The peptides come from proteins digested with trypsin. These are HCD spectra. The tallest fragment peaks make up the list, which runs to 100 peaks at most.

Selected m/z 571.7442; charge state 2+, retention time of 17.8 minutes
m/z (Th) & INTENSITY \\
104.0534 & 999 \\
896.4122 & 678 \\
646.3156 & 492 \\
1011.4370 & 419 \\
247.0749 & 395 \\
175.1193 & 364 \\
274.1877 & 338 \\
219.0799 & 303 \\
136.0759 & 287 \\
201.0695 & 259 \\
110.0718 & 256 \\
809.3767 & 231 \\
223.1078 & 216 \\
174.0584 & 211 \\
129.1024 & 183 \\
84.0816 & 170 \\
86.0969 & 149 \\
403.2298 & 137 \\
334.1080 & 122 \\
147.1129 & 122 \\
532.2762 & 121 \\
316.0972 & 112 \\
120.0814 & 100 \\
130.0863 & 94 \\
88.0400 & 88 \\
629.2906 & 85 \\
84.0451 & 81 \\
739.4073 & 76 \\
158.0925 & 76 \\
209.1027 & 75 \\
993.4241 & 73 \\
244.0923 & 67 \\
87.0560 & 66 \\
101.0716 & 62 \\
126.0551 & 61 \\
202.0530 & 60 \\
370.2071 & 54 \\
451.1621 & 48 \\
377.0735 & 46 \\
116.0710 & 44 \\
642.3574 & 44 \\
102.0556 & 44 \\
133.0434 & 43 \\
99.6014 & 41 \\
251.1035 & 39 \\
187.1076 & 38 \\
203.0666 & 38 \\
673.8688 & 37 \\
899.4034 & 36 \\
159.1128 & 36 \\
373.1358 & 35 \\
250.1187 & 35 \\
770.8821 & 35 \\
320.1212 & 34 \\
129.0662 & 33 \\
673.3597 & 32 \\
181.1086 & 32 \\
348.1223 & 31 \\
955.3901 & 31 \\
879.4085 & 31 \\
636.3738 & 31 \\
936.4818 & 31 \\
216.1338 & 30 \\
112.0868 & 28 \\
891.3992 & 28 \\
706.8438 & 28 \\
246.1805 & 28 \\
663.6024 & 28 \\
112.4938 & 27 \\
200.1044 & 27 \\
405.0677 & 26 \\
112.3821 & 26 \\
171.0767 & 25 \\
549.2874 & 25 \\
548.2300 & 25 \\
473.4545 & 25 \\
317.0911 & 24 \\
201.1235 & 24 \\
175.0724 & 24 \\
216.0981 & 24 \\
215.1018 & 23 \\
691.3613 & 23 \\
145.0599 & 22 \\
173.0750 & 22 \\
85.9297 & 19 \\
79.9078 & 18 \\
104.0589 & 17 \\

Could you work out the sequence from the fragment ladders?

The neutral mass calculated from the precursor m/z 571.7442 and charge 2+ is 1141.474 Da.

From a start of water plus a proton (19.018), the y ions read from the C-terminal end:
y1 175.1193: +156.1015 = R
y2 274.1877: +99.0684 = V
y3 403.2298: +129.0421 = E
y4 532.2762: +129.0464 = E
y5 646.3156: +114.0394 = N
y6 809.3767: +163.0611 = Y
y7 896.4122: +87.0355 = S
y8 1011.4370: +115.0248 = D
MH+ exceeds the last y ion by 131.04, corresponding to M

b series, read from the N-terminus, starting from a proton (1.007):
b2 247.0749: +246.0676 = perhaps D + M (order unknown)
b3 334.1080: +87.0331 = S

Record: peptide MDSYNEEVR, matched; mass 1141.471 Da, calculated.

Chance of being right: 0.99
Fragment assignments: 175.1193 (y(1)), 274.1877 (y(2)), 403.2298 (y(3)), 532.2762 (y(4)), 646.3156 (y(5)), 809.3767 (y(6)), 896.4122 (y(7)), 1011.4370 (y(8)), 247.0749 (b(2)), 334.1080 (b(3)), 158.0925 (y(1)-NH3), 629.2906 (y(5)-NH3), 993.4241 (y(8)-H2O), 316.0972 (b(3)-H2O), 219.0799 (a(2)), 175.0724 (int(DS-CO)), 203.0666 (int(DS)), 216.0981 (int(NE-CO)), 223.1078 (int(SY-CO)), 244.0923 (int(NE)), 251.1035 (int(SY)), 373.1358 (int(NEE)), 84.0451 (immonium E-H2O), 87.0560 (immonium N), 88.0400 (immonium D), 102.0556 (immonium E), 104.0534 (immonium M), 112.0868 (immonium R-NH3), 136.0759 (immonium Y)